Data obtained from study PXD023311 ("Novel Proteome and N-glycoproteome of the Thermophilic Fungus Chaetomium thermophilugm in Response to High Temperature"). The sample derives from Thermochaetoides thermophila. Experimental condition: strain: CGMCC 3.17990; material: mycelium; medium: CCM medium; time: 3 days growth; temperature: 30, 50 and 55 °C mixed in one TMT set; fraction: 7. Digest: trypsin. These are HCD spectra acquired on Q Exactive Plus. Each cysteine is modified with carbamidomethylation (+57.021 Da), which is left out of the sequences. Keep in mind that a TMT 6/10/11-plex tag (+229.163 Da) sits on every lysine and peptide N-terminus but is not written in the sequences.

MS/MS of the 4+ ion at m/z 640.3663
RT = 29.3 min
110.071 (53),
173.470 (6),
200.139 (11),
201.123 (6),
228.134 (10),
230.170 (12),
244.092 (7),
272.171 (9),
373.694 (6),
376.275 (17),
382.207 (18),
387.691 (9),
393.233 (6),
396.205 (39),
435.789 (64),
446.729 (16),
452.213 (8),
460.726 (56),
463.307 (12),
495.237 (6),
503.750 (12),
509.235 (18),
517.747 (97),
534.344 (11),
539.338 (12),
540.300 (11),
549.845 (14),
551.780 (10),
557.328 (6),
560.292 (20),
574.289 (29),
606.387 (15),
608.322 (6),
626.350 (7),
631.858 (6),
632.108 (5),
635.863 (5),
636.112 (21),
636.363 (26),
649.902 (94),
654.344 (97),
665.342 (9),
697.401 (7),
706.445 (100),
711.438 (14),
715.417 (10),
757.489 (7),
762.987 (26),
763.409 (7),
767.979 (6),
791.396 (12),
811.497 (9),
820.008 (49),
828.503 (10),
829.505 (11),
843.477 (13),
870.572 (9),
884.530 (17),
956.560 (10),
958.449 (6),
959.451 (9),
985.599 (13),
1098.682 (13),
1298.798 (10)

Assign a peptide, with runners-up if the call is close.
YFNHENIISILDIQKPR [0.99]

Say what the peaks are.
110.071  imm(H)
200.139  int NI-CO
201.123  int IS
228.134  int NI
230.170  intact tag
244.092  int EN
272.171  y_2
387.691  b_4-NH3^2
393.233  b_1
396.205  b_4^2
435.789  y_5^2
452.213  b_5-NH3^2
460.726  b_5^2
509.235  b_6-NH3^2
517.747  b_6^2
540.300  b_2
549.845  y_7^2
574.289  b_7^2
606.387  y_8^2
626.350  a_3
635.863  prec-H2O^4
636.112  prec-NH3^4
636.363  prec-NH3^4 13C
649.902  y_9^2
654.344  b_3
665.342  b_9-H2O^2
706.445  y_10^2
757.489  y_4
762.987  y_11^2
763.409  a_4
791.396  b_4
811.497  y_12-NH3^2
820.008  y_12^2
870.572  y_5
884.530  y_13^2
985.599  y_6
1098.682  y_7
1298.798  y_9

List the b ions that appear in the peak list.
b1, b2, b3, b4, b5, b6 and b7.